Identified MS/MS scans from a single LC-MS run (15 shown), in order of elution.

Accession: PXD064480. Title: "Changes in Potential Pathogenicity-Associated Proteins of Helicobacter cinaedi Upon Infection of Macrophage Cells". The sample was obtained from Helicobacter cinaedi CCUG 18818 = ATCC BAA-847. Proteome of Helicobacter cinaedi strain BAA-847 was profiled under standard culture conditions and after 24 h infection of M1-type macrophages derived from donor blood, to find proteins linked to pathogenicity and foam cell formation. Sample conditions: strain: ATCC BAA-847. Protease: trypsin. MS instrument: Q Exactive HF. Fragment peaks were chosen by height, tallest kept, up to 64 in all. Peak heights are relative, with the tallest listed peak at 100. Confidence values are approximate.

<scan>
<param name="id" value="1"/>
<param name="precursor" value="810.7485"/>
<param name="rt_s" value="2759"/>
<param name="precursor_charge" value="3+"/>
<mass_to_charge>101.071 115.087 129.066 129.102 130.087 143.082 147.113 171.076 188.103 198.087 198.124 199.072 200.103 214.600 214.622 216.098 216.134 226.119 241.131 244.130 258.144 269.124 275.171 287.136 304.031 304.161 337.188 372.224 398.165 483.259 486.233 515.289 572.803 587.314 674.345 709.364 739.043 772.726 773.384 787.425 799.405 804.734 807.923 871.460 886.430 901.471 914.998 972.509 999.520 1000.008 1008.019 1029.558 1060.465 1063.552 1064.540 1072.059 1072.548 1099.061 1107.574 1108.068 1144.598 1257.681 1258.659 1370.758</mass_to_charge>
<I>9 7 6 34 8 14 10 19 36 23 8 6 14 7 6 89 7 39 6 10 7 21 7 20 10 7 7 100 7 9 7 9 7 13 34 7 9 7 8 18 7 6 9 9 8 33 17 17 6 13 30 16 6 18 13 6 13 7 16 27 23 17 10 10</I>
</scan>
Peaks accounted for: y1 +K = 147.113, y2 +Q = 275.171, y3 +P = 372.224, y5 +SQ = 587.314, y6 +S = 674.345, y7 +L = 787.425, y8 +N = 901.471, y9 +K = 1029.558, y9^2 = 515.289, y10 +D = 1144.598, y10^2 = 572.803, y11 +L = 1257.681, y12 +L = 1370.758, y15^2 +KNE = 871.460, y16^2 +S = 914.998, y17^2 +D = 972.509, y18^2 +A = 1008.019, y19^2 +Q = 1072.059, y20^2 +A = 1107.574, b2 +NT = 216.098, b3 +A = 287.136, b5 +QA = 486.233, y1-H2O = 129.102, y1-NH3 = 130.087, y2-NH3 = 258.144, y4-NH3 = 483.259, y18-NH3^2 = 999.520, y19-NH3^2 = 1063.552, y20-NH3^2 = 1099.061, b2-H2O = 198.087, b2-NH3 = 199.072, b3-H2O = 269.124, b4-NH3 = 398.165, a2 = 188.103, prec-NH3^3 = 804.734, internal QP-CO = 198.124, internal AQ = 200.103, internal SK = 216.134, internal QP = 226.119, internal DK = 244.130, immonium Q = 101.071, y20^2 iso1 = 1108.068
Assignment: NTAQADSKNELLDKNLSSQPQK via the M+1 peak [99%]

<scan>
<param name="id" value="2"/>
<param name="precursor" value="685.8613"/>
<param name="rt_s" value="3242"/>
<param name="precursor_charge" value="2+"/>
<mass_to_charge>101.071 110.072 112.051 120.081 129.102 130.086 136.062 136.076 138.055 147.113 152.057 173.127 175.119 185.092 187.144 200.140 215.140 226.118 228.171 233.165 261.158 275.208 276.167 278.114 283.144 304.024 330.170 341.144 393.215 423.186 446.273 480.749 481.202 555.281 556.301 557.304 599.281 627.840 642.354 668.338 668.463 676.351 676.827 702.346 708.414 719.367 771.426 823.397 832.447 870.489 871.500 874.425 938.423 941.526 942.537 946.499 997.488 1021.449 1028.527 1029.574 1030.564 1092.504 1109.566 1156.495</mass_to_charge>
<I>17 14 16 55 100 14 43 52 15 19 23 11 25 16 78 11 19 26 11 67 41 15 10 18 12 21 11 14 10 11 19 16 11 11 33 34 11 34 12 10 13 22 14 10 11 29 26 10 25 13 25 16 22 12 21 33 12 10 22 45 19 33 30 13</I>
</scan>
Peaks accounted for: y1 +K = 147.113, y6 = 719.367, y7 +L = 832.447, y8 +N = 946.499, b2 +LF = 261.158, b9 = 1109.566, b9^2 = 555.281, y1-H2O = 129.102, y1-NH3 = 130.086, y6-NH3 = 702.346, a2 = 233.165, prec-H2O^2 = 676.351, immonium F = 120.081, immonium Y = 136.076
Assignment: LFYNLSENKNK via the M+1 peak [99%]

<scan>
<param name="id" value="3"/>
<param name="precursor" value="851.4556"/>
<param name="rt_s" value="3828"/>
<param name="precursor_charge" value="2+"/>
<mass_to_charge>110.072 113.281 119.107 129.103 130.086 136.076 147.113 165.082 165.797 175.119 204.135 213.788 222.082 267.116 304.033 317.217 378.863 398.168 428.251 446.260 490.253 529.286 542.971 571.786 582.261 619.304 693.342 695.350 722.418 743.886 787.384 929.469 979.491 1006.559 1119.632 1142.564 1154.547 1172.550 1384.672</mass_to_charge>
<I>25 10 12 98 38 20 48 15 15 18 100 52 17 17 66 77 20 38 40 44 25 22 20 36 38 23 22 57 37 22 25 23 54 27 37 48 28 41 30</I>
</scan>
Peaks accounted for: y1 +K = 147.113, y2 +G = 204.135, y3 +L = 317.217, y4 +E = 446.260, y6 +YI = 722.418, y9 +ANV = 1006.559, y10 +I = 1119.632, b5 = 582.261, b6 +I = 695.350, b9 +ANV = 979.491, b9^2 = 490.253, b10 +Y = 1142.564, b10^2 = 571.786, b12 +IE = 1384.672, y1-H2O = 129.103, y1-NH3 = 130.086, y4-H2O = 428.251, immonium H = 110.072, immonium Y = 136.076
Assignment: SKNDHIANVYIELGK via the M+1 peak [99%]

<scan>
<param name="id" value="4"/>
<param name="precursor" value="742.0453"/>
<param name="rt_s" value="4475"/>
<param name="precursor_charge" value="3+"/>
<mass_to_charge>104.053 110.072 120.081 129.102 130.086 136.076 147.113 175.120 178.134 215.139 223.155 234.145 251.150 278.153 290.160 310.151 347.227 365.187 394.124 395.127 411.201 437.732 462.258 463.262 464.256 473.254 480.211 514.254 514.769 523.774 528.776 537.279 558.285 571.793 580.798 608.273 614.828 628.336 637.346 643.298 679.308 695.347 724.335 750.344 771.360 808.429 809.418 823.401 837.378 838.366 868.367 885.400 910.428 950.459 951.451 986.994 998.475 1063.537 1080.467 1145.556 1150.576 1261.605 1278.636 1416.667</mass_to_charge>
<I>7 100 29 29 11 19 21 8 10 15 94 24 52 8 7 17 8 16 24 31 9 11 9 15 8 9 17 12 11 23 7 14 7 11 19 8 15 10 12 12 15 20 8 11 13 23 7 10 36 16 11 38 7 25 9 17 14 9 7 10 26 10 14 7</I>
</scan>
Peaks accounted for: y1 +K = 147.113, y2 +M = 278.153, y3 +S = 365.187, y4 +D = 480.211, y5 +Q = 608.273, y6 +A = 679.308, y7 +A = 750.344, y8 +S = 837.378, y9 +I = 950.459, y10 +L = 1063.537, y11 +S = 1150.576, y12 +Q = 1278.636, y18^2 = 986.994, b2 +HI = 251.150, b6 = 695.347, b7 +L = 808.429, b8^2 +H = 473.254, b9^2 +Q = 537.279, b10^2 +S = 580.798, y1-H2O = 129.102, y1-NH3 = 130.086, y12-NH3 = 1261.605, b10-H2O^2 = 571.793, b11-H2O^2 = 628.336, a2 = 223.155, internal IT = 215.139, immonium M = 104.053, immonium H = 110.072
Assignment: HITTQNLHQSLISAAQDSMK via the M+1 peak [99%]

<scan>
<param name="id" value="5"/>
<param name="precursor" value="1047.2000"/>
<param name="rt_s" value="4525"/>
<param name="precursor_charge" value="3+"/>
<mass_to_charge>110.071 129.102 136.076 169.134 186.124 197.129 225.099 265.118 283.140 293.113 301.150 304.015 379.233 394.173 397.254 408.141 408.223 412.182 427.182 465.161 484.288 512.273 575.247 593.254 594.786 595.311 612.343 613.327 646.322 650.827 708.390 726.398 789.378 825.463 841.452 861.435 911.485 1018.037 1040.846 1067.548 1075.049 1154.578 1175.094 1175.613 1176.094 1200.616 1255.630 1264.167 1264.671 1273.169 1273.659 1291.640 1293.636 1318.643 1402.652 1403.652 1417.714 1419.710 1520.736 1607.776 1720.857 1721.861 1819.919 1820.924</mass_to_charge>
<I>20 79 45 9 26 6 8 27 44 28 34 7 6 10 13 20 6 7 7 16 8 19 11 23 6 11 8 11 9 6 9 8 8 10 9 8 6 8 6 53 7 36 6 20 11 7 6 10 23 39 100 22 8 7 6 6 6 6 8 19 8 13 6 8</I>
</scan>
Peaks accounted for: y3 +HLK = 397.254, y4 +S = 484.288, y5 +Q = 612.343, y7 +TQ = 841.452, y9 +PE = 1067.548, y10 +S = 1154.578, y11 +H = 1291.640, y11^2 = 646.322, y12 +Q = 1419.710, y13 +T = 1520.736, y14 +S = 1607.776, y15 +I = 1720.857, y16 +V = 1819.919, y19^2 +DTI = 1075.049, y21^2 +SI = 1175.094, y23^2 +PV = 1273.169, b2 +YE = 293.113, b3 +D = 408.141, b4 +G = 465.161, b5 +K = 593.254, b7 +PV = 789.378, b12 = 1318.643, b13 +V = 1417.714, y1-H2O = 129.102, y5-NH3 = 595.311, y12-NH3 = 1402.652, y23-H2O^2 = 1264.167, b5-H2O = 575.247, b12-H2O^2 = 650.827, a2 = 265.118, prec-NH3^3 = 1040.846, internal PV-CO = 169.134, internal GK = 186.124, internal PV = 197.129, internal HS = 225.099, internal DGK = 301.150, internal PVSID = 512.273, immonium H = 110.071, immonium Y = 136.076, y23-H2O^2 iso1 = 1264.671, y12-NH3 iso1 = 1403.652, y15 iso1 = 1721.861, y16 iso1 = 1820.924
Assignment: YEDGKPVSIDTIVISTQHSPETQQSHLK via the M+2 peak [99%]

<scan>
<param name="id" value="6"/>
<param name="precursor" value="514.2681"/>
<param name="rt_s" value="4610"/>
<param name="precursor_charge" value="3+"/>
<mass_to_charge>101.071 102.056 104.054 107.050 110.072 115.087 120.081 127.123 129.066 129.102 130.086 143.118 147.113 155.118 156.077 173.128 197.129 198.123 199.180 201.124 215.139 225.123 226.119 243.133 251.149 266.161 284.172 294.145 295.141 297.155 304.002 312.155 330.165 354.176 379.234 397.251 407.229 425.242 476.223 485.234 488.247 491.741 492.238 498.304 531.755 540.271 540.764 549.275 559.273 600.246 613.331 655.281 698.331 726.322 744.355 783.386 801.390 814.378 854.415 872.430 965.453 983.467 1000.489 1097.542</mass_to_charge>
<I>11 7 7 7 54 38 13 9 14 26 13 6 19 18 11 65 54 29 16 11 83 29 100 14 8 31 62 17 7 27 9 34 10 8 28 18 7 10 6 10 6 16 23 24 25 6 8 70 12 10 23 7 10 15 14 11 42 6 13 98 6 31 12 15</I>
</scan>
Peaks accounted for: y1 +K = 147.113, y2 +H = 284.172, y4 +TL = 498.304, y5 +D = 613.331, y7 +GM = 801.390, y8 +A = 872.430, y9 +Q = 1000.489, y10 +P = 1097.542, y10^2 = 549.275, b2 +EL = 243.133, b3 +S = 330.165, y1-H2O = 129.102, y1-NH3 = 130.086, y2-H2O = 266.161, y7-H2O = 783.386, y8-H2O = 854.415, y9-NH3 = 983.467, y9-H2O^2 = 491.741, y9-NH3^2 = 492.238, y10-H2O^2 = 540.271, y10-NH3^2 = 540.764, b2-H2O = 225.123, b3-H2O = 312.155, b4-H2O = 425.242, a1 = 102.056, a2 = 215.139, internal AG = 129.066, internal LS-CO = 173.128, internal PQ-CO = 198.123, internal LS = 201.124, internal PQ = 226.119, internal LH = 251.149, internal PQA = 297.155, internal PQAG = 354.176, internal PQAGMD = 600.246, immonium Q = 101.071, immonium M = 104.054, immonium H = 110.072
Assignment: ELSIPQAGMDTLHK via the M+1 peak [99%]

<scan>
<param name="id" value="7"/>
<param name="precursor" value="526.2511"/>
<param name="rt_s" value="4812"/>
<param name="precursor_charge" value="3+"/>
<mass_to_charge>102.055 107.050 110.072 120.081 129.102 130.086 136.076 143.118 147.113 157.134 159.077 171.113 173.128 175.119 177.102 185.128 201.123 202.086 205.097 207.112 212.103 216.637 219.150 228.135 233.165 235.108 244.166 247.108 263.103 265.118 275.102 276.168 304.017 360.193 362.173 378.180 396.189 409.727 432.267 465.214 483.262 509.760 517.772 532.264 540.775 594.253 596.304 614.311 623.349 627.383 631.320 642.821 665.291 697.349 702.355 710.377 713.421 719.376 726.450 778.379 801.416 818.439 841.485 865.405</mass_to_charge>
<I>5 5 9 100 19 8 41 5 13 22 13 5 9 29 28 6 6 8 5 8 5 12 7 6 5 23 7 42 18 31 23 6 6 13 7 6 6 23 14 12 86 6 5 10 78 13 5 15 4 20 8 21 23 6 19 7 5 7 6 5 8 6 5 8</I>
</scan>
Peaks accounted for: y1 +R = 175.119, y3 +TR = 432.267, y3^2 = 216.637, y6 +ATD = 719.376, y6^2 = 360.193, y7 +V = 818.439, y7^2 = 409.727, y8^2 +F = 483.262, y9^2 +N(+0.98) = 540.775, y10^2 +F = 614.311, y11^2 +G = 642.821, y5-NH3 = 631.320, y6-NH3 = 702.355, y7-NH3 = 801.416, y9-NH3^2 = 532.264, b2-H2O = 275.102, a1 = 102.055, a2 = 265.118, internal VA-CO = 143.118, internal VA = 171.113, internal GF-CO = 177.102, internal GF = 205.097, internal FN(+0.98)-CO = 235.108, internal FN(+0.98) = 263.103, internal N(+0.98)FV = 362.173, immonium F = 120.081, immonium Y = 136.076
Assignment: EYGFN(+0.98)FVATDTRR [99%]

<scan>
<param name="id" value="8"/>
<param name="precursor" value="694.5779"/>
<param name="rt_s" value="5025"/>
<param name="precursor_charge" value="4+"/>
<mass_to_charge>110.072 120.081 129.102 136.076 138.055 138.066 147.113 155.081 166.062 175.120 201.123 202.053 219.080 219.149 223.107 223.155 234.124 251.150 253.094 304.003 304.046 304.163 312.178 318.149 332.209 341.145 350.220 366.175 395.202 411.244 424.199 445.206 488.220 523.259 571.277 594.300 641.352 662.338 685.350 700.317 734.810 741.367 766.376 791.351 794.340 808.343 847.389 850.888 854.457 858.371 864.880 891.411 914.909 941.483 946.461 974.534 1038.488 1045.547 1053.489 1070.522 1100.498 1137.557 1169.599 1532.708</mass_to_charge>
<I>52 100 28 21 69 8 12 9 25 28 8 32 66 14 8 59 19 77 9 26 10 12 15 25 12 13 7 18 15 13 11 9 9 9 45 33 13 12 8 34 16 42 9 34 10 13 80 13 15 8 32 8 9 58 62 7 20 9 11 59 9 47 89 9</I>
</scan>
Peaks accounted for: y1 +R = 175.120, y2 +H = 312.178, y3 +V = 411.244, y4 +C(+57.02) = 571.277, y5 +E = 700.317, y6 +F = 847.389, y6^2 = 424.199, y7 +V = 946.461, y8^2 +V = 523.259, y12 = 1532.708, b2 +IH = 251.150, b3 +D = 366.175, b14^2 = 791.351, b15^2 +F = 864.880, a2 = 223.155, internal HD = 253.094, internal PEN = 341.145, immonium H = 110.072, immonium F = 120.081
Assignment: IHDTTTSNFSHPENFVVFEC(+57.02)VHR via the M+2 peak [99%]

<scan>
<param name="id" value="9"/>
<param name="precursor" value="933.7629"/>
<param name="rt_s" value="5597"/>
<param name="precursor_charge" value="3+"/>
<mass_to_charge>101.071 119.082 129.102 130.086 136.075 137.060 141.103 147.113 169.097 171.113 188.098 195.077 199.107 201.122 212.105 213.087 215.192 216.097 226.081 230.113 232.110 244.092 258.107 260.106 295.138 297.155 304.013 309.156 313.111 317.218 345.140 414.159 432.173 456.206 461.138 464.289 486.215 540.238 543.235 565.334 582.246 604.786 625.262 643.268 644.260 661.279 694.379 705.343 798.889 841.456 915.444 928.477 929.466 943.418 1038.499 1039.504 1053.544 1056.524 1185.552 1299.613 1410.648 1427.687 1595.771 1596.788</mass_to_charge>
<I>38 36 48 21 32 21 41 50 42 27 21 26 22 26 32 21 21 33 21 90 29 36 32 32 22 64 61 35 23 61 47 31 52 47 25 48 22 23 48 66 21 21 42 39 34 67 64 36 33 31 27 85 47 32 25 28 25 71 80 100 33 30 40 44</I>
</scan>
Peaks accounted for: y1 +K = 147.113, y3 +GL = 317.218, y4 +F = 464.289, y5 +T = 565.334, y6 +E = 694.379, y8 +SF = 928.477, y11 +NEQ = 1299.613, y12 +Q = 1427.687, y14 +PA = 1595.771, b2 +TQ = 230.113, b3 +D = 345.140, b4 +S = 432.173, b6 +QT = 661.279, y1-H2O = 129.102, y1-NH3 = 130.086, y9-NH3 = 1039.504, y12-NH3 = 1410.648, y12-H2O^2 = 705.343, b2-H2O = 212.105, b2-NH3 = 213.087, b4-H2O = 414.159, b6-H2O = 643.268, internal PA-CO = 141.103, internal PA = 169.097, internal GL = 171.113, internal TP = 199.107, internal SQ = 216.097, internal QD = 244.092, internal QE = 258.107, internal PAQ = 297.155, internal PTQE = 456.206, internal PAQNE = 540.238, immonium Q = 101.071, y14 iso1 = 1596.788
Assignment: TQDSQTPTQESPAQNEQSFETFGLK via the M+1 peak [98%]

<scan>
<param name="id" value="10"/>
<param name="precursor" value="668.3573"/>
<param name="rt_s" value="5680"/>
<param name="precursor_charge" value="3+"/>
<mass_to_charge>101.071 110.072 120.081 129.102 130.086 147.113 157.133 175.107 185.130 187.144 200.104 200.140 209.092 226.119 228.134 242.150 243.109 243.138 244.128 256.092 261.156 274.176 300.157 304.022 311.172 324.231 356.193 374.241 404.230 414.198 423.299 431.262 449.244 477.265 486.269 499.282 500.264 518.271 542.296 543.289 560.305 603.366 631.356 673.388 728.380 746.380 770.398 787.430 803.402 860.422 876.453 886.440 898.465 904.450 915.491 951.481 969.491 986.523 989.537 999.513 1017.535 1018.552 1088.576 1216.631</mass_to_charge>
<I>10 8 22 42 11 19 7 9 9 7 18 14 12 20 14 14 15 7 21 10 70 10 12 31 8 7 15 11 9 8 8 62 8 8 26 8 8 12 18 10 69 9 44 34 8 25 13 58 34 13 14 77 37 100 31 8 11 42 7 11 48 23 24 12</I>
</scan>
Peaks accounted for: y1 +K = 147.113, y2 +N = 261.156, y3 +I = 374.241, y4 +G = 431.262, y5 +E = 560.305, y6 +I = 673.388, y7 +N = 787.430, y8 +Q = 915.491, y9 +A = 986.523, b4 = 404.230, b6 +GG = 518.271, b7 +L = 631.356, b8 +N(+0.98) = 746.380, b9 +G = 803.402, b10 +T = 904.450, b11 +L = 1017.535, b12 +A = 1088.576, b13 +Q = 1216.631, y1-H2O = 129.102, y1-NH3 = 130.086, y2-NH3 = 244.128, y5-H2O = 542.296, y7-NH3 = 770.398, y8-NH3 = 898.465, y8-H2O^2 = 449.244, y9-NH3 = 969.491, b6-H2O = 500.264, b8-H2O = 728.380, b10-H2O = 886.440, a10 = 876.453, a11 = 989.537, internal LA-CO = 157.133, internal LA = 185.130, internal AQ = 200.104, internal NI-CO = 200.140, internal NI = 228.134, internal QN = 243.109, internal IEG = 300.157, internal QNI = 356.193, internal NIEG = 414.198, immonium Q = 101.071, immonium F = 120.081
Assignment: KGFAGGLN(+0.98)GTLAQNIEGINK [99%]

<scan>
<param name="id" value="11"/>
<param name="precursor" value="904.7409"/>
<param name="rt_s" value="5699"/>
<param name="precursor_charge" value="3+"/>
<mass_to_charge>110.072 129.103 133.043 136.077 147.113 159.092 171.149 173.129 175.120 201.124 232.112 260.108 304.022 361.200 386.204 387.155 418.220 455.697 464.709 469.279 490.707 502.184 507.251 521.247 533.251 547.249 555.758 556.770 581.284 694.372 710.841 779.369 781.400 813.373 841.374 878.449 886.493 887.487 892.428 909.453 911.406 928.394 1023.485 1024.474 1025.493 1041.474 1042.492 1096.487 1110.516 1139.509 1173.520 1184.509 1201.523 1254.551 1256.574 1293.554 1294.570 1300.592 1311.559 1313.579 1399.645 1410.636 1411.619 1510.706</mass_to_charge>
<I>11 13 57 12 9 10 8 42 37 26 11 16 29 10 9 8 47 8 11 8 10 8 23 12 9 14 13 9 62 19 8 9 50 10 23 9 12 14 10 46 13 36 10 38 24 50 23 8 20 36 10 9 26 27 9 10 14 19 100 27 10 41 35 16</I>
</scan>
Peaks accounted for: y1 +R = 175.120, y2 +W = 361.200, y3 +G = 418.220, y4 +Y = 581.284, y5 +I = 694.372, y6 +S = 781.400, y7 +Q = 909.453, y8 +D = 1024.474, y9 +D = 1139.509, y10 +D = 1254.551, y11 +G = 1311.559, y12 +V = 1410.636, b2 +SL = 201.124, b8 = 928.394, b8^2 = 464.709, b9 +L = 1041.474, b9^2 = 521.247, b10 +C(+57.02) = 1201.523, b11 +V = 1300.592, b12 +V = 1399.645, y7-NH3 = 892.428, y11-H2O = 1293.554, b8-H2O^2 = 455.697, b9-H2O = 1023.485, a2 = 173.129, a10 = 1173.520, internal C(+57.02)V-CO = 232.112, internal C(+57.02)V = 260.108, internal VGDD = 387.155, immonium H = 110.072, immonium C(cam) = 133.043, immonium Y = 136.077, immonium W = 159.092
Assignment: SLC(+57.02)TTHNNLC(+57.02)VVGDDDQSIYGWR via the M+2 peak [99%]

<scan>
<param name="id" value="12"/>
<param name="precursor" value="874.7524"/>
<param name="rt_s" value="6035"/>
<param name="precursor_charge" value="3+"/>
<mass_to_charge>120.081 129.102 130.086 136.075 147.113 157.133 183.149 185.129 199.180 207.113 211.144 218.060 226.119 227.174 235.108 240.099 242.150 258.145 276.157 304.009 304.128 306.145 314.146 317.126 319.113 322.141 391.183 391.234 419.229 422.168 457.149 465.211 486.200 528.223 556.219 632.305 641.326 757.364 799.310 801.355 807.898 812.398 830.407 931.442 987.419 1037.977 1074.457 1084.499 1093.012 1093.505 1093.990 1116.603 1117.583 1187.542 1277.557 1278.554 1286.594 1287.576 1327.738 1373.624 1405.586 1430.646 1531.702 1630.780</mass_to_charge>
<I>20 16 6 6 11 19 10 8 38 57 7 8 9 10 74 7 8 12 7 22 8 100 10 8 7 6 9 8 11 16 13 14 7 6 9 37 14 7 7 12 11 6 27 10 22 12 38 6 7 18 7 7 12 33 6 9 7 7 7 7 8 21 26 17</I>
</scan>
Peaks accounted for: y1 +K = 147.113, y2 +E = 276.157, y3 +D = 391.183, y5 +HI = 641.326, y6 +C(+57.02) = 801.355, y8 +GE = 987.419, y9 +S = 1074.457, y10 +L = 1187.542, y11 +V = 1286.594, y12 +S = 1373.624, y13 +G = 1430.646, y14 +T = 1531.702, y15 +V = 1630.780, y20^2 = 1037.977, b2 +SF = 235.108, b3 +A = 306.145, b4 +I = 419.229, y1-H2O = 129.102, y1-NH3 = 130.086, y2-H2O = 258.145, y21-H2O^2 = 1093.012, y21-NH3^2 = 1093.505, a2 = 207.113, a4 = 391.234, internal AI-CO = 157.133, internal AI = 185.129, internal GC(+57.02) = 218.060, internal IQ = 242.150, internal QGAG = 314.146, internal GC(+57.02)V = 317.126, immonium F = 120.081
Assignment: SFAIQGAGC(+57.02)VVTGSVLSGEC(+57.02)HIDEK via the M+1 peak [99%]

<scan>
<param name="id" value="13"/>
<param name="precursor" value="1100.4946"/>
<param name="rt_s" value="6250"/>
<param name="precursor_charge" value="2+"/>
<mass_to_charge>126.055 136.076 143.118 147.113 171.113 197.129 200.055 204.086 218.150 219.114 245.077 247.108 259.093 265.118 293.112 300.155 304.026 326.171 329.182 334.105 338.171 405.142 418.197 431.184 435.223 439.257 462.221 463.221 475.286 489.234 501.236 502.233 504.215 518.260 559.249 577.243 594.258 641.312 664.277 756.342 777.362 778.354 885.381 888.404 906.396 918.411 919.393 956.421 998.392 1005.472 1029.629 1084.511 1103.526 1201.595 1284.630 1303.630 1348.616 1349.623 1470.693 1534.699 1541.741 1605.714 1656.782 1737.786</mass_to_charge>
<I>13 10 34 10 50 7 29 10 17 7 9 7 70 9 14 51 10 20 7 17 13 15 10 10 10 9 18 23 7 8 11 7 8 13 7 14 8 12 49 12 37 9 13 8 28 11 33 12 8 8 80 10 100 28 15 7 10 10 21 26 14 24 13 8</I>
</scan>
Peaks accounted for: y1 +K = 147.113, y2 +A = 218.150, y4 +DE = 462.221, y5 +D = 577.243, y6 +S = 664.277, y7 +L = 777.362, y8 +E = 906.396, y9 +V = 1005.472, y11 +VP = 1201.595, y12 +M(+15.99) = 1348.616, y14 +GE = 1534.699, y15 +A = 1605.714, b2 +GL = 171.113, b3 +E = 300.155, b4 +Y = 463.221, b5 +M = 594.258, b9 = 998.392, b16 = 1737.786, y3-H2O = 329.182, y8-H2O = 888.404, y10-H2O = 1084.511, y12-CH4SO = 1284.630, y14-CH4SO = 1470.693, y15-CH4SO = 1541.741, a2 = 143.118, a4 = 435.223, internal VP = 197.129, internal DE = 245.077, internal EY-CO = 265.118, internal EY = 293.112, internal PVE = 326.171, internal GEM(+15.99) = 334.105, internal AGEM(+15.99) = 405.142, internal PVEL = 439.257, internal PVELSD = 641.312, immonium Y = 136.076, y12 iso1 = 1349.623
Assignment: GLEYMAGEM(+15.99)VPVELSDDEAK via the M+1 peak [99%]

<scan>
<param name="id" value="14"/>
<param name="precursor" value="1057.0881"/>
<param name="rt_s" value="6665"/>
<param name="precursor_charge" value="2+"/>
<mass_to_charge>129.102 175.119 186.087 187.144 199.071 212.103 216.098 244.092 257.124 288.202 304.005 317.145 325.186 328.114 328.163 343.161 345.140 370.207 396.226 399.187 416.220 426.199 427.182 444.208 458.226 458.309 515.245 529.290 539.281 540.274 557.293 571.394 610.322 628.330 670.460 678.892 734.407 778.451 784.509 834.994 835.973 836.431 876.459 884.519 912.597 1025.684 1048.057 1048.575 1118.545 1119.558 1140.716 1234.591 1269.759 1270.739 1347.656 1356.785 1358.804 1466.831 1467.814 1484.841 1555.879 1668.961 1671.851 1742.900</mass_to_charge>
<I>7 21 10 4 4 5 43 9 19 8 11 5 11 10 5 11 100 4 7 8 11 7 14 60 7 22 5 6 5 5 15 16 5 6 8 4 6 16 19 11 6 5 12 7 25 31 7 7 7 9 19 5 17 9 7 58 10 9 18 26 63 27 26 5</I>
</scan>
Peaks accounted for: y1 +R = 175.119, y2 +I = 288.202, y4 +GI = 458.309, y5 +I = 571.394, y6 +V = 670.460, y7 +N = 784.509, y8 +K = 912.597, y9 +I = 1025.684, y10 +D = 1140.716, y11 +E = 1269.759, y12 +S = 1356.785, y12^2 = 678.892, y13 +Q = 1484.841, y14 +A = 1555.879, y14^2 = 778.451, y15 +I = 1668.961, y15^2 = 834.994, y16^2 +V = 884.519, b2 +TN = 216.098, b3 +E = 345.140, b4 +V = 444.208, b5 +I = 557.293, b6 +A = 628.330, y13-H2O = 1466.831, y13-NH3 = 1467.814, y13-NH3^2 = 734.407, b2-NH3 = 199.071, b3-NH3 = 328.114, b4-H2O = 426.199, b4-NH3 = 427.182, b5-H2O = 539.281, b6-H2O = 610.322, a3 = 317.145, internal NE = 244.092, internal NEV = 343.161
Assignment: TNEVIAQSEDIKNVIGIIR via the M+1 peak [99%]

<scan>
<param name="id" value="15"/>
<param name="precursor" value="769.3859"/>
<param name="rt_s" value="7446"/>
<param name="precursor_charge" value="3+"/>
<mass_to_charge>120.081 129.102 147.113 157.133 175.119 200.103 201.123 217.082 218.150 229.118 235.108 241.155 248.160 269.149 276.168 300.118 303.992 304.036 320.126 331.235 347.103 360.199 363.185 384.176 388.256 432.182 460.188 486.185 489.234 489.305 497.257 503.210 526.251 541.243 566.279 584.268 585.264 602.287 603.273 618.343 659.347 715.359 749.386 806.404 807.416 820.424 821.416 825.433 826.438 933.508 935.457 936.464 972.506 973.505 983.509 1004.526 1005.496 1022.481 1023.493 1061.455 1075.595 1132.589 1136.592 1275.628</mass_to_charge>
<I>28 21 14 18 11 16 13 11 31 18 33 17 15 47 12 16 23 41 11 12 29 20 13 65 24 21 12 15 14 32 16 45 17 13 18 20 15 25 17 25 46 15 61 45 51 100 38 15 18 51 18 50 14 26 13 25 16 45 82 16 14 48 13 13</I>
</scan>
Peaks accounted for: y1 +K = 147.113, y2 +A = 218.150, y3 +I = 331.235, y4 +G = 388.256, y5 +T = 489.305, y6 +E = 618.343, y7 +M = 749.386, y8 +A = 820.424, y9 +I = 933.508, y11 +AA = 1075.595, y12 +G = 1132.589, b2 +N(+0.98)T = 217.082, b5 +TNA = 503.210, b6 +V = 602.287, b7 +I = 715.359, b10 +C(+57.02)EG = 1061.455, y1-H2O = 129.102, y2-NH3 = 201.123, b3-H2O = 300.118, b5-NH3 = 486.185, b6-H2O = 584.268, internal GAA = 200.103, internal C(+57.02)EG = 347.103, internal IC(+57.02)EG = 460.188
Assignment: N(+0.98)TTNAVIC(+57.02)EGIGAAIAMETGIAK [95%]